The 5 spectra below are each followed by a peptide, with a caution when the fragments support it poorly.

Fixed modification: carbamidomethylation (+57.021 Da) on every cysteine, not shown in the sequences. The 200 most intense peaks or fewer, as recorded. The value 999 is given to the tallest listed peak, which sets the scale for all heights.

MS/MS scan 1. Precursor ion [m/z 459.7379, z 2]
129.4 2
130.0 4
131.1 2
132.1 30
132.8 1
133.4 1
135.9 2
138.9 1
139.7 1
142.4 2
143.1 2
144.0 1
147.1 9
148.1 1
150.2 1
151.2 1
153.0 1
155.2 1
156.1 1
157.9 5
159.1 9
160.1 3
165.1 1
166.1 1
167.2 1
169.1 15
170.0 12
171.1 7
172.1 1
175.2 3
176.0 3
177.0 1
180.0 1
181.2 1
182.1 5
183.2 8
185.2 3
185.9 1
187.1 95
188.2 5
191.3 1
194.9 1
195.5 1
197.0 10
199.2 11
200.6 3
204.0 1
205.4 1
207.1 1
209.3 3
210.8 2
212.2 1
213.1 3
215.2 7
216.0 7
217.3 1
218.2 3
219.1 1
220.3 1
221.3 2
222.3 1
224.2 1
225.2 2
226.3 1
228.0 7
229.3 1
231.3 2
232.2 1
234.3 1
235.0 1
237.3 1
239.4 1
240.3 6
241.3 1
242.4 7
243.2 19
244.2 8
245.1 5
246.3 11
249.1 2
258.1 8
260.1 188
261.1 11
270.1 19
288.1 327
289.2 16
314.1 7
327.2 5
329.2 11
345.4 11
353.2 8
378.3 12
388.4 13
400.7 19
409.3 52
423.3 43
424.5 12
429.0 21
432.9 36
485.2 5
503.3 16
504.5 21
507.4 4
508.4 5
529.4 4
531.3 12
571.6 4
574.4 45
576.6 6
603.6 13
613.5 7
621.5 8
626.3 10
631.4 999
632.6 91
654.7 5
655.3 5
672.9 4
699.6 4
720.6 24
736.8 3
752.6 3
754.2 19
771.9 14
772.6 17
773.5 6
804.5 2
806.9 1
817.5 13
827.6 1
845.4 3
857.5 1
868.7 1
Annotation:
* 574.4 = y5
* 631.4 = y6
* 409.3 = y7 2+
* 288.1 = b2
* 260.1 = a2
* 632.6 = y6 isotope
Rank 1: TWGAN(deam)LQK, highly likely

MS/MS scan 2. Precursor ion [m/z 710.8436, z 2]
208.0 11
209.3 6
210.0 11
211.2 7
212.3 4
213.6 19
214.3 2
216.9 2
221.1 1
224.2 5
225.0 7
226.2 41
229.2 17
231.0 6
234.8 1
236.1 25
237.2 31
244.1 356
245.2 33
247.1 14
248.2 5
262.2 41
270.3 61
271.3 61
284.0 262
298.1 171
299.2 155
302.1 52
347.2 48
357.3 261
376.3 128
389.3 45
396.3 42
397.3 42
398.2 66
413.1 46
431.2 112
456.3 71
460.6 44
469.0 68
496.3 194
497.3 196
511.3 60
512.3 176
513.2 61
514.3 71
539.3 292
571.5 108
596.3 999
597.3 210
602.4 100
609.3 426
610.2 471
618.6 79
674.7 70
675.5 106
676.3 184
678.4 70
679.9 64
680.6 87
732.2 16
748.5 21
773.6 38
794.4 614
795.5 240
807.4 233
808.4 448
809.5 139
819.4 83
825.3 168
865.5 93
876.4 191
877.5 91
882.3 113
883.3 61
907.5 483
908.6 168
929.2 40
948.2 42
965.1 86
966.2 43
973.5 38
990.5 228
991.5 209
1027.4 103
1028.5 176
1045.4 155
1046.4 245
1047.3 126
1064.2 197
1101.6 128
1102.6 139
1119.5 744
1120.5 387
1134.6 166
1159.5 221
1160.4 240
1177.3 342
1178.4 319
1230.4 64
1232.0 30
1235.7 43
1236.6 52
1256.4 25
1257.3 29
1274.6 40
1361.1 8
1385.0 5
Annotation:
* 244.1 = y2
* 357.3 = y3
* 456.3 = y4
* 571.5 = y5
* 819.4 = y7
* 876.4 = y8
* 990.5 = y9
* 1119.5 = y10
* 302.1 = b2
* 431.2 = b3
* 602.4 = b5
* 1064.2 = b9
* 1177.3 = b10
* 1274.6 = b11
* 973.5 = y9-NH3
* 1101.6 = y10-H2O
* 1230.4 = y11-NH3
* 284.0 = b2-H2O
* 413.1 = b3-H2O
* 948.2 = b8-NH3
* 1046.4 = b9-H2O
* 1159.5 = b10-H2O
* 1160.4 = b10-NH3
* 1256.4 = b11-H2O
* 877.5 = y8 isotope
* 1047.3 = b9-H2O isotope
* 1120.5 = y10 isotope
* 1178.4 = b10 isotope
Rank 1: (+26)-M(ox)QENGTFDVLPK, about even

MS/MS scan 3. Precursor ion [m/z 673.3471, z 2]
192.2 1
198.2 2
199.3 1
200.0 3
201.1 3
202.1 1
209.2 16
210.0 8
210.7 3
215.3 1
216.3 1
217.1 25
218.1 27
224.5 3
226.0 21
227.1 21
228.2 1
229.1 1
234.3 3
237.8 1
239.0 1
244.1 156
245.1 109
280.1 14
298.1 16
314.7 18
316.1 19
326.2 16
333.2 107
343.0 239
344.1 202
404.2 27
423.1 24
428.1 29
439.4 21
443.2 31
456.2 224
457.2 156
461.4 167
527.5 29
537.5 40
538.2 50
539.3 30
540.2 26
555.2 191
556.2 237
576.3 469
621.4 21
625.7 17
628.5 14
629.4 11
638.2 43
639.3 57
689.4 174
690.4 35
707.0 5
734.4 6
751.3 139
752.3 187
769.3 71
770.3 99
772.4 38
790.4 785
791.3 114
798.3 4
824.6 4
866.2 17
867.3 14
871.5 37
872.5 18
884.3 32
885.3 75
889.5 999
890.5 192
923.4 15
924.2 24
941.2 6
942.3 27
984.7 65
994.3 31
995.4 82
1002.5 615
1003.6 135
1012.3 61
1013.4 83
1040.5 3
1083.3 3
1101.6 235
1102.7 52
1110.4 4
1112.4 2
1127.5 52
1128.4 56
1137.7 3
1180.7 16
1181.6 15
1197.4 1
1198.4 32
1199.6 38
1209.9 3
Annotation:
* 218.1 = y2
* 333.2 = y3
* 404.2 = y4
* 461.4 = y5
* 576.3 = y6
* 689.4 = y7
* 790.4 = y8
* 889.5 = y9
* 1002.5 = y10
* 1101.6 = y11
* 245.1 = b2
* 457.2 = b4
* 556.2 = b5
* 770.3 = b7
* 885.3 = b8
* 942.3 = b9
* 1013.4 = b10
* 1199.6 = b12
* 443.2 = y5-H2O
* 772.4 = y8-H2O
* 871.5 = y9-H2O
* 439.4 = b4-H2O
* 538.2 = b5-H2O
* 639.3 = b6-H2O
* 995.4 = b10-H2O
* 217.1 = a2
* 690.4 = y7 isotope
* 791.3 = y8 isotope
* 890.5 = y9 isotope
* 1003.6 = y10 isotope
* 1102.7 = y11 isotope
Rank 1: DQ(deam)VIVTIDGADAK, highly likely; or DQVIVTIDGADAK with an M+1 precursor, less likely

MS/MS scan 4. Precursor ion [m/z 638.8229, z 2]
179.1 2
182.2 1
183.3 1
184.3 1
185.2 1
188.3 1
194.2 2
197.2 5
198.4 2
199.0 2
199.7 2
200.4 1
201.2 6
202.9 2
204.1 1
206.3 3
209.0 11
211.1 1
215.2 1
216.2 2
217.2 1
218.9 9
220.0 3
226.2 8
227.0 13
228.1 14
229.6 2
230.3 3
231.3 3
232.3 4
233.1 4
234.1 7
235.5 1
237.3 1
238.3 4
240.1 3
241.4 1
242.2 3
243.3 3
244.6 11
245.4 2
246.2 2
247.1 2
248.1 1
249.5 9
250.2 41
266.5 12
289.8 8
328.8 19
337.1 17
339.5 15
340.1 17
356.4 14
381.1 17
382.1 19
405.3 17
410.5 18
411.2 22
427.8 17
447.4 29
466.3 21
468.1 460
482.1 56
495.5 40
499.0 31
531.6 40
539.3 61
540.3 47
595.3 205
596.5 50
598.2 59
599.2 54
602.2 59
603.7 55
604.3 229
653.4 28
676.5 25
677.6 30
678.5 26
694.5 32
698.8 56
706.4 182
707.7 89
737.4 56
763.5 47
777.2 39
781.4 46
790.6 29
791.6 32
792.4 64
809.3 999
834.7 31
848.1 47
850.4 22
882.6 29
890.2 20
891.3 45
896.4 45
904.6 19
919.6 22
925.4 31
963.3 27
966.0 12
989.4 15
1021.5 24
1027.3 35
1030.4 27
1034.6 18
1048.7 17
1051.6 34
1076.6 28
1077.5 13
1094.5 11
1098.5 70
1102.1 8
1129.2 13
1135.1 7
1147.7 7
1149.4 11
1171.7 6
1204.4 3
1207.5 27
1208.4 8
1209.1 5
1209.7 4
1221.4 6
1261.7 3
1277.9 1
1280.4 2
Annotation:
* 250.2 = y2
* 468.1 = y4
* 737.4 = y7
* 850.4 = y8
* 653.4 = b7
* 809.3 = b9
* 896.4 = b10
* 1027.3 = b11
* 1098.5 = b12
* 791.6 = b9-H2O
* 792.4 = b9-NH3
Rank 1: LGANAILGVSMAC, almost certain

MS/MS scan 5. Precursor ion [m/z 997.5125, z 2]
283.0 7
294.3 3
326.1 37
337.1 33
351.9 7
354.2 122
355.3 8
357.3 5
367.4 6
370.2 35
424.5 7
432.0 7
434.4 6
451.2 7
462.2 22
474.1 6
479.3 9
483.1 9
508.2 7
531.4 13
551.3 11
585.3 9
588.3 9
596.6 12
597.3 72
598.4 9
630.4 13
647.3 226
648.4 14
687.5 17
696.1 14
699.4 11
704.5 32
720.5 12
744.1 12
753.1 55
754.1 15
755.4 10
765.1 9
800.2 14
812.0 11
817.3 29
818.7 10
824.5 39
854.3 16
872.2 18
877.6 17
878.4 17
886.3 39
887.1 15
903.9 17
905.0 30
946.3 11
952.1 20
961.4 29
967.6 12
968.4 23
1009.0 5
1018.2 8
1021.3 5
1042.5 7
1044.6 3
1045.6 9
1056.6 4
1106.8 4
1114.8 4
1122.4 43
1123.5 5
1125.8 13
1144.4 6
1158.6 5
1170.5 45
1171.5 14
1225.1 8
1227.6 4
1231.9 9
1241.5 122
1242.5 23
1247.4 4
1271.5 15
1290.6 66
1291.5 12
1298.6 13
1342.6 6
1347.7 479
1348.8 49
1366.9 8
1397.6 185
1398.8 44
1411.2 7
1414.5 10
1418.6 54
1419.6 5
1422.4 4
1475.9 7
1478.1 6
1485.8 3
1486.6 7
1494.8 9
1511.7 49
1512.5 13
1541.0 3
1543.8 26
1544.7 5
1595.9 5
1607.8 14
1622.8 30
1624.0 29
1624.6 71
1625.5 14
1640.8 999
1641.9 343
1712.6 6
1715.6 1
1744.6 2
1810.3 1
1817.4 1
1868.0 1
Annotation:
* 370.2 = y3
* 597.3 = y5
* 753.1 = y7
* 824.5 = y8
* 952.1 = y9
* 1122.4 = y11
* 1290.6 = y13
* 1347.7 = y14
* 1543.8 = y16
* 1640.8 = y17
* 354.2 = b4
* 647.3 = b7
* 704.5 = b8
* 1170.5 = b13
* 1241.5 = b14
* 1397.6 = b16
* 1511.7 = b17
* 1624.6 = b18
* 1622.8 = y17-H2O
* 337.1 = b4-NH3
* 968.4 = b11-NH3
* 326.1 = a4
* 355.3 = b4 isotope
* 598.4 = y5 isotope
* 648.4 = b7 isotope
* 754.1 = y7 isotope
* 1123.5 = y11 isotope
* 1171.5 = b13 isotope
* 1242.5 = b14 isotope
* 1291.5 = y13 isotope
* 1348.8 = y14 isotope
* 1512.5 = b17 isotope
* 1544.7 = y16 isotope
* 1624.0 = y17-H2O isotope
* 1625.5 = b18 isotope
* 1641.9 = y17 isotope
Rank 1: ANPAPPVGPALGQAGVNIM(ox)GF, almost certain

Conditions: Sample organism: Bacillus subtilis subsp. subtilis str. 168. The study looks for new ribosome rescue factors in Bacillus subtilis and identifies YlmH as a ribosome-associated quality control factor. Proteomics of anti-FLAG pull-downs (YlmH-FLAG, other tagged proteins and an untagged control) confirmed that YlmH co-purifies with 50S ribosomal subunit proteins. Enzyme: trypsin. The instrument was Q Exactive Plus. Fragments were measured at unit resolution, so match them within 0.5 m/z.